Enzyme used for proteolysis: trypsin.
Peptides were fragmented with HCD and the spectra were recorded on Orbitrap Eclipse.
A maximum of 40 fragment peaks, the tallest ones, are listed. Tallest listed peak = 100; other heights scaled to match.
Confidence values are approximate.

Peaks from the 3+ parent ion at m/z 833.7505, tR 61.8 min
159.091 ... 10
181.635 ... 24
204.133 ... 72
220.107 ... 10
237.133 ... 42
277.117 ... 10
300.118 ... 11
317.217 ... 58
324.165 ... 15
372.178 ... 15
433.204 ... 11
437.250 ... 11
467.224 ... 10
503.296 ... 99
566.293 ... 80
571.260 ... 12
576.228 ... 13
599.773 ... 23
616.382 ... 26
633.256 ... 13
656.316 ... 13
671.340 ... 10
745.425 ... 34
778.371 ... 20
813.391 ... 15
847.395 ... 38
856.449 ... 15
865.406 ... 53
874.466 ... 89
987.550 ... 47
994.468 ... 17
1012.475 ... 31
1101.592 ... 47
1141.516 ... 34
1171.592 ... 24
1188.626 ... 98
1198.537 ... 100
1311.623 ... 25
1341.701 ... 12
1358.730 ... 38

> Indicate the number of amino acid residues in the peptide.
The peptide has 22 residues.

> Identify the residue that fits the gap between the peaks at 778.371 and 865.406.
The match is serine (S): gap 87.035, residue mass 87.032.

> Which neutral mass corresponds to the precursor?
Take the m/z, subtract 1.00728, multiply what remains by 3, and you get 2498.230 Da.

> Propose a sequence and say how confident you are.
VHSIEPDSFEGLSNLEEIWLGK
Estimated probability: 0.99

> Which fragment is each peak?
  1198.54 b11
  503.30 y4
  1188.63 y10
  874.47 y7
  566.29 b5
  204.13 y2
  317.22 y3
  865.41 b8
  987.55 y8
  1101.59 y9
  237.13 b2
  847.40 b8-H2O
  1358.73 y12
  745.43 y6
  1141.52 b10
  1012.48 b9
  616.38 y5
  1311.62 b12
  1171.59 y10-NH3
  599.77 b11^2
  778.37 b7
  994.47 b9-H2O
  856.45 y7-H2O
  372.18 internal LEE
  324.17 b3
  813.39 b15^2
  656.32 b12^2
  576.23 internal PDSFE
  571.26 b10^2
  1341.70 y12-NH3
  437.25 b4
  433.20 b8^2
  300.12 internal PDS
  467.22 internal HSIE
  159.09 imm. W
  277.12 internal FE

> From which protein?
Protein phosphatase 1 regulatory subunit SDS22 (SDS22, P36047), residues 169 to 190.

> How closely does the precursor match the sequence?
The error is -1.3 ppm, given a calculated m/z of 833.7516.

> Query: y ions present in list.
y2, y3, y4, y5, y6, y7, y8, y9, y10 and y12.

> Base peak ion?
The ion b11 accounts for m/z 1198.537: the first 11 residues (VHSIEPDSFEG), charge 1+.